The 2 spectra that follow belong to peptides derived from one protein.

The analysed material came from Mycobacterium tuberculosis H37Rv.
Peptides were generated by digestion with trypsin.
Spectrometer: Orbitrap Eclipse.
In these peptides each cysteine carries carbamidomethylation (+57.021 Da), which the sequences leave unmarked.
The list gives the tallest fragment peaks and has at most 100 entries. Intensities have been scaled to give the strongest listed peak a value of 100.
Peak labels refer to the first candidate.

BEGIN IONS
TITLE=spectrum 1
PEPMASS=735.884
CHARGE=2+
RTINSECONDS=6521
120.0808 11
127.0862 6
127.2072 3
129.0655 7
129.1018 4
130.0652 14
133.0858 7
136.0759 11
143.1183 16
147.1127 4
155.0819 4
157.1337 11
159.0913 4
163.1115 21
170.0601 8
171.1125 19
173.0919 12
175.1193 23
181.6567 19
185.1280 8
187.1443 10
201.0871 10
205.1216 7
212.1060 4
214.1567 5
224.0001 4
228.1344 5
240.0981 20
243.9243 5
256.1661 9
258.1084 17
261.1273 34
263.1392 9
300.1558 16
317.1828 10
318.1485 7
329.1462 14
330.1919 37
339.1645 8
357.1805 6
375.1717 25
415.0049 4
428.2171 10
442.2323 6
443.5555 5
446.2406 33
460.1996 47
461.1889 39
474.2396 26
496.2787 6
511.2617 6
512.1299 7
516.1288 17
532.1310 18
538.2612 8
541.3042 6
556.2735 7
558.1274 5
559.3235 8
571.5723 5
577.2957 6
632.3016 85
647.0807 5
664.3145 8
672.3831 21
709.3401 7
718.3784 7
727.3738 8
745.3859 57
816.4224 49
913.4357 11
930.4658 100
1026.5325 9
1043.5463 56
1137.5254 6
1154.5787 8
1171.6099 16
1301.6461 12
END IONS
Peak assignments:
930.4658 → y9
632.3016 → y6
745.3859 → y7
1043.5463 → y10
816.4224 → y8
446.2406 → y4
175.1193 → y1
240.0981 → internal EQ-H2O
171.1125 → b2
258.1084 → internal EQ
1171.6099 → y11
300.1558 → b3
143.1183 → a2
329.1462 → internal AEQ
173.0919 → internal AE-CO
913.4357 → y9-NH3
157.1337 → internal AI-CO
201.0871 → internal AE
428.2171 → b4
1026.5325 → y10-NH3
185.1280 → internal AI
727.3738 → precursor-NH3 2+
1154.5787 → y11-NH3
541.3042 → b5
442.2323 → internal AEQL
228.1344 → internal LN
Peptide call: VAEQLNAIGEAAER
Confidence in the match: 0.99
Competing matches: none found

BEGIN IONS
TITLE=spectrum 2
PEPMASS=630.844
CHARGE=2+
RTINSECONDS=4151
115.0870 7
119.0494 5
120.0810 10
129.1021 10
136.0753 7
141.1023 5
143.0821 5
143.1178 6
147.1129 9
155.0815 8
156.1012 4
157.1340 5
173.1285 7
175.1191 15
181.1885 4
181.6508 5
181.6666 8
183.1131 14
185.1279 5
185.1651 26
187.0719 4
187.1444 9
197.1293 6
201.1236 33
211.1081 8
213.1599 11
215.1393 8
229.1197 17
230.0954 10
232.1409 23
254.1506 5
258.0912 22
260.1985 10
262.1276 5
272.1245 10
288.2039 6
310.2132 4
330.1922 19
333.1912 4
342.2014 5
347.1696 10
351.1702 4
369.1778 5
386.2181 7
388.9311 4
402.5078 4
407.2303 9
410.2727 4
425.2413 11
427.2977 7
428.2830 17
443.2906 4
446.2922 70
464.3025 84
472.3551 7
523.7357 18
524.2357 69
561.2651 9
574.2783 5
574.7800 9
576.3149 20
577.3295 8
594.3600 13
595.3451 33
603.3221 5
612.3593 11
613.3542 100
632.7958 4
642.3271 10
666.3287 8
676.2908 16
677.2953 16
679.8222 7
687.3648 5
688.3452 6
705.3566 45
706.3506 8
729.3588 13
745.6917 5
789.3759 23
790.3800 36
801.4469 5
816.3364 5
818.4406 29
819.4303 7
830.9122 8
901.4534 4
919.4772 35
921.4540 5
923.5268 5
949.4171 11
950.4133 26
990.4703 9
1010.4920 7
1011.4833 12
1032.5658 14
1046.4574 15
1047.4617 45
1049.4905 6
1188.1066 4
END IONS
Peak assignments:
705.3566 → y7
919.4772 → y9
201.1236 → a2
818.4406 → y8
576.3149 → y6
229.1197 → b2
175.1191 → y1
1032.5658 → y10
425.2413 → b4-H2O
211.1081 → b2-H2O
342.2014 → b3
333.1912 → y3
Peptide call: EVLTIEGSVSAR
Confidence in the match: 0.99
Competing matches: none found
Probable co-eluting peptide: VIPCLDVDDGR, charge 2, m/z 629.81; its peaks: b2 213.1599, y2 232.1409, b3 310.2132, y3 347.1696, y5 561.2651, y6 676.2908, y7 789.3759, y9 1046.4574

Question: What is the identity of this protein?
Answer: Argininosuccinate lyase (argH, P9WPY7).

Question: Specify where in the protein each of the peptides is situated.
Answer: EVLTIEGSVSAR (428-439), VAEQLNAIGEAAER (450-463).

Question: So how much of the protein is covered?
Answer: 26 of 470 residues; coverage 6%.